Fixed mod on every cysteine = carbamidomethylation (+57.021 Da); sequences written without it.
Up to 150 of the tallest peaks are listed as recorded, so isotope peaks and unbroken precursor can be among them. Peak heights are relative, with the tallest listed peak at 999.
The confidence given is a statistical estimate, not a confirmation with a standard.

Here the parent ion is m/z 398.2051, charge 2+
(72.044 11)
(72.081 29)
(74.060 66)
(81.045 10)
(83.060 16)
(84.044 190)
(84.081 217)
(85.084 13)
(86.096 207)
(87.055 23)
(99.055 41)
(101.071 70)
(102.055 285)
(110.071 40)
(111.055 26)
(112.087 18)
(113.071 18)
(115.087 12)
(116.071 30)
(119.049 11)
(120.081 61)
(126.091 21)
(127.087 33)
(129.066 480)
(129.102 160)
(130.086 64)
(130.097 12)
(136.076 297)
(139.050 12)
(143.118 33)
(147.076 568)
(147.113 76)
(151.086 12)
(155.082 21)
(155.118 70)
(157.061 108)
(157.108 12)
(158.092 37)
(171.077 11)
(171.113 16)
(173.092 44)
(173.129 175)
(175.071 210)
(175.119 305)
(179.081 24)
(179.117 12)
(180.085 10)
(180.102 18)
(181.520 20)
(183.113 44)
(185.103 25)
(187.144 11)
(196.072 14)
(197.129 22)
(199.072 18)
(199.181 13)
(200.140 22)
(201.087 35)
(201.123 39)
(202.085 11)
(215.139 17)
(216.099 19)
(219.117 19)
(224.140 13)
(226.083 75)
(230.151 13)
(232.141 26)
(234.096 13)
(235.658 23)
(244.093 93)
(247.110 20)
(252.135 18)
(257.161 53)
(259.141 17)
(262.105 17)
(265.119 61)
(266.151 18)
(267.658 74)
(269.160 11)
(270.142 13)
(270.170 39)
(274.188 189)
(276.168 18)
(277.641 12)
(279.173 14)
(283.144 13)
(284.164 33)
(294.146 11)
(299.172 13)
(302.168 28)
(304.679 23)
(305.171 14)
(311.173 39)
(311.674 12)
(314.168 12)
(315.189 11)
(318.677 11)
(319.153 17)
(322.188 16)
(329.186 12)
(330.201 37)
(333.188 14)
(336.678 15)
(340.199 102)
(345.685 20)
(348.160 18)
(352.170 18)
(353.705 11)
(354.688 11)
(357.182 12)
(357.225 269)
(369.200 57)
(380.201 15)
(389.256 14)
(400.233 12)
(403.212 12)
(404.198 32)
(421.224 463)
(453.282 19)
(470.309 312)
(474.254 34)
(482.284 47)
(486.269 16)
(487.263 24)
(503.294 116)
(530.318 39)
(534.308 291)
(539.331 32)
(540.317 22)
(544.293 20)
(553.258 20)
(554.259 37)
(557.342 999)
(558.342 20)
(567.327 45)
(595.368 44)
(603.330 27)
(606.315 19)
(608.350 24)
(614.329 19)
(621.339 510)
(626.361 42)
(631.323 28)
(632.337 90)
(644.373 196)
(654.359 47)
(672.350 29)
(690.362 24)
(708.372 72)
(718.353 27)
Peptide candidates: {"SSSLM(ox)VR": 0.99}
Modifications: oxidation on M5
Error: +0.0 ppm
Bonds covered: 6 of 6
From protein: DNA-directed RNA polymerase subunit beta'' (rpoC2, P12227)
Residues: 471-477
Protein's organism: Pisum sativum
Peak assignments:
y1 +R 175.12
y2 +V 274.19
y3 +M(ox) 421.22
y4 +L 534.31
y4(2+) 267.66
y5 +S 621.34
y5(2+) 311.17
y6 +S 708.37
y6(2+) 354.69
b2 +SS 175.07
b3 +S 262.11
y1-H2O 157.11
y1-NH3 158.09
y2-NH3 257.16
y3-CH4SO 357.23
y3-H2O 403.21
y3-NH3 404.20
y4-CH4SO 470.31
y4-CH4SO(2+) 235.66
y4-NH3(2+) 259.14
y5-CH4SO 557.34
y5-H2O 603.33
y5-CH4SO(2+) 279.17
y5-H2O(2+) 302.17
y6-CH4SO 644.37
y6-H2O 690.36
y6-H2O(2+) 345.69
b2-H2O 157.06
b3-H2O 244.09
a2 147.08
int. SLM(ox) 348.16
V immonium 72.08
L/I immonium 86.10
R-NH3 immonium 112.09
y5(2+) 13C 311.67
y5-CH4SO 13C 558.34

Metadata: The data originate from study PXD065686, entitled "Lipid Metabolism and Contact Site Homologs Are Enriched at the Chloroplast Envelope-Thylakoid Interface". Biological source: Lathyrus oleraceus. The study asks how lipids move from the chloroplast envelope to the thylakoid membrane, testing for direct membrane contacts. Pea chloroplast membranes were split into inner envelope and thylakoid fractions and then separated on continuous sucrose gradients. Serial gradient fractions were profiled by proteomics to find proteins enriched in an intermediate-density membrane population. Experimental condition: material: chloroplast membrane fraction; extract: sucrose gradient membrane fraction, in-gel tryptic digest. The proteins had been digested by trypsin. Spectra were acquired on Orbitrap Eclipse.